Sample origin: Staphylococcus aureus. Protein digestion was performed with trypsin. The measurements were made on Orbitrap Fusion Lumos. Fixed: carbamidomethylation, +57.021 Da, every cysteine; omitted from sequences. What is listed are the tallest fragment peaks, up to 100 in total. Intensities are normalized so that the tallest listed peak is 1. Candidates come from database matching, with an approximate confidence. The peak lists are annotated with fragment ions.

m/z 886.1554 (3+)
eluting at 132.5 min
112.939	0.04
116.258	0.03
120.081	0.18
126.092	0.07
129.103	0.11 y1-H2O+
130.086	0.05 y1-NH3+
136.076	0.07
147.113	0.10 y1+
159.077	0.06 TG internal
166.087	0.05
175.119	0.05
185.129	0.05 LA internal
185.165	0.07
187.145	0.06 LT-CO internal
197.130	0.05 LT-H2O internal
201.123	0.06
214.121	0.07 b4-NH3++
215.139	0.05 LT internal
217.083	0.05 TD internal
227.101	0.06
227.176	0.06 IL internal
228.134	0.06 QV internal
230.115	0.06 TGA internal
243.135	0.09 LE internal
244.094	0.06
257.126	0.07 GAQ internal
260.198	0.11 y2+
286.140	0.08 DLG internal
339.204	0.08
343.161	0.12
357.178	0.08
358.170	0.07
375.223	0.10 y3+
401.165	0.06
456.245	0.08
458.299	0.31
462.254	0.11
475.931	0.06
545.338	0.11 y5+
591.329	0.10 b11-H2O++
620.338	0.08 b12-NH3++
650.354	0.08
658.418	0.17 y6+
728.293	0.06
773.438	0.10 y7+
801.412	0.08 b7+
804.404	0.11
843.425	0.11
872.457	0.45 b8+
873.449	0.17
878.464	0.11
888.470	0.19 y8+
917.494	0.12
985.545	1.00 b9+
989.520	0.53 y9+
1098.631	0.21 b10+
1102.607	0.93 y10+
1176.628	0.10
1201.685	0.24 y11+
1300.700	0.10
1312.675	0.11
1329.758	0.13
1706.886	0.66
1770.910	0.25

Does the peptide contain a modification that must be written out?
Nope.

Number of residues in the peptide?
It has 25 residues.

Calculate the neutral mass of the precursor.
The expression (m/z − 1.00728) × 3 evaluates to 2655.444 Da.

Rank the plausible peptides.
* KAMLEDLAILTGAQVITDDLGLDLK	99%

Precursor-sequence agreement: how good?
The theoretical m/z is 886.1541, which gives an error of +1.5 ppm.

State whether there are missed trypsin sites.
It contains 1, located after K1.